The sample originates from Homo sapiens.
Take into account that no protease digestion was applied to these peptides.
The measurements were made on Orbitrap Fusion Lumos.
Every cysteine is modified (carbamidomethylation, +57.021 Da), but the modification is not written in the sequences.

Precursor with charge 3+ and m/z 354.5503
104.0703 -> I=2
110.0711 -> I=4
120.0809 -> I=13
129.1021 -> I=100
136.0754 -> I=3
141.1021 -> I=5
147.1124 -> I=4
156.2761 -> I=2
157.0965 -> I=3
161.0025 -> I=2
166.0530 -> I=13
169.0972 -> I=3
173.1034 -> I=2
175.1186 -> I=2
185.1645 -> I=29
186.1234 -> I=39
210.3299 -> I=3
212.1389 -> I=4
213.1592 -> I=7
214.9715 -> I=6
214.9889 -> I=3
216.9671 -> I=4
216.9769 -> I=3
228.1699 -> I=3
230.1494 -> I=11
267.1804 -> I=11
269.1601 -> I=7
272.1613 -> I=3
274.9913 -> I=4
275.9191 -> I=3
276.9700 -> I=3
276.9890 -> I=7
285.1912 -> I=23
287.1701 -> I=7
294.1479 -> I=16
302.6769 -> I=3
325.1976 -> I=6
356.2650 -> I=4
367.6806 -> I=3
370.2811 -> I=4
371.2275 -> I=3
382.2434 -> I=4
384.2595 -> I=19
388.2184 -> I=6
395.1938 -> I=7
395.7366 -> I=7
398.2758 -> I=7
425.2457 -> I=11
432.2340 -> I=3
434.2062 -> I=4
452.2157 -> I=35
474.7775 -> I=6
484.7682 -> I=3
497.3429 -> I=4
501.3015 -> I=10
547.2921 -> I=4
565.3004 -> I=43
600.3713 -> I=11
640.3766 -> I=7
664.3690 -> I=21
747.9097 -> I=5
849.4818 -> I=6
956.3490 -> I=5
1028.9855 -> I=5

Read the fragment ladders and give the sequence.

Taking the precursor at m/z 354.5503 with its charge of 3+, we get a neutral mass of 1060.629 Da.

Reading from the C-terminal end, the y series starts at water plus a proton (19.018):
y1 166.0530: +147.0352 = M(+15.99)
y2 294.1479: +128.0949 = K
y3 395.1938: +101.0459 = T
y4 452.2157: +57.0219 = G
y5 565.3004: +113.0847 = L/I
y6 664.3690: +99.0686 = V
y8 849.4818: +185.1128 = a mass that would fit G + K
MH+ minus the last y ion: 212.15 = a mass that would fit L/I + V

b ladder (N-terminus first), start = proton (1.007):
b2 213.1592: +212.1519 = a mass that would fit L/I + V
b4 398.2758: +185.1166 = a mass that would fit G + K
b5 497.3429: +99.0671 = V

From these steps alone: [212.1519 Da][185.1166 Da]VLGTKM[Oxidation]. L is written for L/I.

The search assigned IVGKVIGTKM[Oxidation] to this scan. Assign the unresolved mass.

IV weighs 212.152, for the gap of 212.1519.
GK weighs 185.116, for the gap of 185.1166.
Whole peptide: calculated 1060.631 Da, measured 1060.629.

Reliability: firm
Peaks accounted for: y1 at 166.0530, a2 at 185.1645, b2 at 213.1592, y2-CH4SO at 230.1494, int(GTK-H2O) at 269.1601, int(IGT) at 272.1613, int(VGK) at 285.1912, int(GTK) at 287.1701, y2 at 294.1479, a4 at 370.2811, int(VIGT) at 371.2275, int(VGKV) at 384.2595, y7-NH3++ at 388.2184, y3 at 395.1938, b4 at 398.2758, y8++ at 425.2457, y4-H2O at 434.2062, y4 at 452.2157, y9++ at 474.7775, b5 at 497.3429, y5-CH4SO at 501.3015, y5-H2O at 547.2921, y5 at 565.3004, y6-CH4SO at 600.3713, y6 at 664.3690, y8 at 849.4818